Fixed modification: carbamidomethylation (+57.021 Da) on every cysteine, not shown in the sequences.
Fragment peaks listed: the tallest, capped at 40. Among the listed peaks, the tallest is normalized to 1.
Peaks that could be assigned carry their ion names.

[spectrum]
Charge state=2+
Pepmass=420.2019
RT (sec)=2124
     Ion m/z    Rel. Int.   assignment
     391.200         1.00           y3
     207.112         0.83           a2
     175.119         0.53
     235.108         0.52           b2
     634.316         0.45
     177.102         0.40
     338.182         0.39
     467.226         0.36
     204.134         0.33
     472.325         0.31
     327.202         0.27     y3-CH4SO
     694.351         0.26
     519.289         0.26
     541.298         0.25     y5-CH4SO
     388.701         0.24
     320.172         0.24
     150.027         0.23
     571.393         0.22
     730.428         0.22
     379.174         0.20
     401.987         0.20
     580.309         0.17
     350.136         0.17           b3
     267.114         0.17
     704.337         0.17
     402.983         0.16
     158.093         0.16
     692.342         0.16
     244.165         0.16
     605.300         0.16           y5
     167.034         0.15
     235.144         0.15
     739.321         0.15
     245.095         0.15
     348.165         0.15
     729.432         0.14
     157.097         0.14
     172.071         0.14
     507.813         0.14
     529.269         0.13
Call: AYDVPM(+15.99)K 0.85
Formula: C37H58N8O12S; Precursor mass error: -0.3 ppm; Cleavages seen: 3 of 6; Protein's organism: Aquifex aeolicus; Order not fixed by the main ion series: A1-Y2, P5-K7

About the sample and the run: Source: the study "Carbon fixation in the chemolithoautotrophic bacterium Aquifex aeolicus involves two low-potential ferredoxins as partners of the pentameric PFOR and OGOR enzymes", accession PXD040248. Sampled organism(s): Aquifex aeolicus. Recorded for this sample: strain: VF5; material: cells; medium: SME mineral medium with thiosulfate under H2/CO2; time: late exponential phase; extract: total protein extract (5% SDS), S-Trap digestion. Digestion of the proteins employed trypsin. Instrument: Q Exactive, HCD.